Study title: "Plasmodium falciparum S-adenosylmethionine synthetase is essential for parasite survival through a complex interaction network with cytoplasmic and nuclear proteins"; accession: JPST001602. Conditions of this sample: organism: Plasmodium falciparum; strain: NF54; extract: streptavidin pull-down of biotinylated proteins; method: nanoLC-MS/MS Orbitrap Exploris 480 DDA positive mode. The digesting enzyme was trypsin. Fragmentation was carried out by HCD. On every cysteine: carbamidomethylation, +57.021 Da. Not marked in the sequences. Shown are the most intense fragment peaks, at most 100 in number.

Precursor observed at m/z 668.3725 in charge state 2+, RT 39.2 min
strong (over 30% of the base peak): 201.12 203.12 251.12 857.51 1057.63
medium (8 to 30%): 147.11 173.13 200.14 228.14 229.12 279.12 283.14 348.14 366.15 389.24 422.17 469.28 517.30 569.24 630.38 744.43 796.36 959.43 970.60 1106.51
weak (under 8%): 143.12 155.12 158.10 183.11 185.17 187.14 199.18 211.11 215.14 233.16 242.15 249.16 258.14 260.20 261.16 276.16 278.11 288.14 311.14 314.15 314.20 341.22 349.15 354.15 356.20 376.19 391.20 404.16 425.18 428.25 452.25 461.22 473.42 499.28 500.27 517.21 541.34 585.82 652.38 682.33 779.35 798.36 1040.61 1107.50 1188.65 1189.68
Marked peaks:
147.11  y1
276.16  y2
389.24  y3
517.30  y4
630.38  y5
744.43  y6
857.51  y7
970.60  y8
1057.63  y9
1188.65  y10
279.12  b2
366.15  b3
258.14  y2-H2O
499.28  y4-H2O
500.27  y4-NH3
1040.61  y9-NH3
348.14  b3-H2O
461.22  b4-H2O
251.12  a2
173.13  internal SI-CO
183.11  internal SI-H2O
200.14  internal LN-CO
201.12  internal SI
228.14  internal LN
242.15  internal LQ
341.22  internal ILN
356.20  internal NLQ
428.25  internal SILN
469.28  internal LNLQ
Candidate peptides:
1. FMSILNLQLEK [secure]
Modified residues: none
Precursor mass error: +2.7 ppm
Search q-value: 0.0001
Observed mass: 1334.730 Da
Order not fixed by the main ion series: none
Apparently also in the isolation window: DIFYNLFCDK/2 at m/z 667.81, with b2 229.12, y3 422.17, y4 569.24, y5 682.33, y7 959.43